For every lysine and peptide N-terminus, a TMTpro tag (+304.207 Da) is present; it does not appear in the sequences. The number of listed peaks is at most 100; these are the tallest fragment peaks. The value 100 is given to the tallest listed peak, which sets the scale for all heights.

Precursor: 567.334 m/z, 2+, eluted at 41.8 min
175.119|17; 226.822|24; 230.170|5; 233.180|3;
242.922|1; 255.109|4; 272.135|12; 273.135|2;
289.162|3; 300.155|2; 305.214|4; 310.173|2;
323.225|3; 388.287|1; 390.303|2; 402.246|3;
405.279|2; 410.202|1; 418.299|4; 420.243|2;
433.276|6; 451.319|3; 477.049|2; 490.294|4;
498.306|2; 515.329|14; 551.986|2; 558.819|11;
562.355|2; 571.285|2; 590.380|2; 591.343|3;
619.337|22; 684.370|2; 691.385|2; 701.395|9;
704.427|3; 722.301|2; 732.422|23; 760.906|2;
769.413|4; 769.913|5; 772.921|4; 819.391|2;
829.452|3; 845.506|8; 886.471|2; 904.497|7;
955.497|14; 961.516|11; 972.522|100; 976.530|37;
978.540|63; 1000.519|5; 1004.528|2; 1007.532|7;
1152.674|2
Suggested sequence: QGELLNR
Conf.: 0.99
PTMs: only the fixed ones | Explained intensity: 31% | Backbone bonds with an ion: 6 of 6 | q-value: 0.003 | Measured neutral mass: 1132.653 Da
Ions assigned: 175.12 is y1, 272.14 is y2-NH3, 289.16 is y2, 300.16 is internal GEL, 305.21 is whole tag, 402.25 is y3, 405.28 is a1, 433.28 is b1, 490.29 is b2, 498.31 is y4-NH3, 515.33 is y4, 558.82 is precursor-NH3++, 591.34 is a3, 619.34 is b3, 684.37 is y6-NH3, 701.40 is y6, 704.43 is a4, 732.42 is b4, 845.51 is b5

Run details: Protease used: trypsin. Instrument = Orbitrap Fusion Lumos.